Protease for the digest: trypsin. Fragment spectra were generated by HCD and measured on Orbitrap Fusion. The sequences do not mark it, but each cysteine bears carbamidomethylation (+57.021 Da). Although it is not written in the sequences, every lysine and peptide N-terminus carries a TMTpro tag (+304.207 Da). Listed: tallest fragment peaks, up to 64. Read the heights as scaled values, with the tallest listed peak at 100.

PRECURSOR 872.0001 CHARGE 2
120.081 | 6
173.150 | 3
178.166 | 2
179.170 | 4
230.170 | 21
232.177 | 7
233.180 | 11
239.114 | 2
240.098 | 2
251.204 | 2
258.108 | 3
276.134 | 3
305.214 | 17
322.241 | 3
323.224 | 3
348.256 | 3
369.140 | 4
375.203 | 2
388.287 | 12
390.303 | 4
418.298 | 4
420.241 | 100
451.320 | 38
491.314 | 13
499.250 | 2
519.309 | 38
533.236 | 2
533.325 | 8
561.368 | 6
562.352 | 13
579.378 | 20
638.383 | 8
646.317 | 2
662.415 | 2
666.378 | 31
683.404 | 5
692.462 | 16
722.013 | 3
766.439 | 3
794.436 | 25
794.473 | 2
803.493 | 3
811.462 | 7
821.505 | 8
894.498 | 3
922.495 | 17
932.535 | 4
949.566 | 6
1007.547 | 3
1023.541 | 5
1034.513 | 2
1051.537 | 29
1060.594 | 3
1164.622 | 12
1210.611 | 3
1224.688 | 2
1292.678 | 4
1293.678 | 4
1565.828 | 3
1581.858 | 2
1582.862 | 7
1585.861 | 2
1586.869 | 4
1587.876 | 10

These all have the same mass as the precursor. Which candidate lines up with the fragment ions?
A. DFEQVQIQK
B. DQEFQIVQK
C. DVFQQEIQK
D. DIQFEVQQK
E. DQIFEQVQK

Candidate C: DVFQQEIQK. Matched fragment ions of the b and y series: 7 for A, 5 for B, 14 for C, 6 for D and 5 for E.

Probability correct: 99%
Assigned peaks:
  451.32 y1
  579.38 y2
  692.46 y3
  821.51 y4
  949.57 y5
  1224.69 y7
  420.24 b1
  519.31 b2
  666.38 b3
  794.44 b4
  922.50 b5
  1051.54 b6
  1164.62 b7
  1292.68 b8
  561.37 y2-H2O
  562.35 y2-NH3
  803.49 y4-H2O
  932.54 y5-NH3
  1060.59 y6-NH3
  1034.51 b6-NH3
  491.31 a2
  638.38 a3
  766.44 a4
  894.50 a5
  1023.54 a6
  240.10 int. QE-H2O
  258.11 int. QE
  276.13 int. FQ
  375.20 int. VFQ
  499.25 int. QQEI
  533.24 int. FQQE
  120.08 immonium F
  305.21 intact tag
  1293.68 b8+i